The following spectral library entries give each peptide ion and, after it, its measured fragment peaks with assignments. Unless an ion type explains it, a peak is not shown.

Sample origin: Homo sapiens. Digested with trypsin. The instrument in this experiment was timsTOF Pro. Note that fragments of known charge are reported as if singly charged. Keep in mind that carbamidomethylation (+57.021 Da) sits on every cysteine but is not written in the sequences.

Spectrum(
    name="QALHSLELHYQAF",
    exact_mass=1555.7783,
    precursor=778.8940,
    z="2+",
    mz=np.array([347.169,433.220,515.275,528.243,537.274,650.369,665.306,875.474,892.483,1012.527,1029.546,1107.553,1174.590,1192.617,1227.578,1244.621,1303.648,1320.671,1373.688,1391.711,1428.725,1556.788]),
    intensity=np.array([71,35,133,55,91,38,149,80,144,352,124,88,140,159,89,178,354,358,368,229,88,1000]),
    ion=["y3-H2O","b4-NH3","b9²⁺","y4","b5","b6","y5","b8-NH3","b8","b9-NH3","b9","y9","b10-H2O","b10","y10-NH3","y10","b11-NH3","b11","b12-H2O","b12","y12","parent"]
)
Conf.: 99%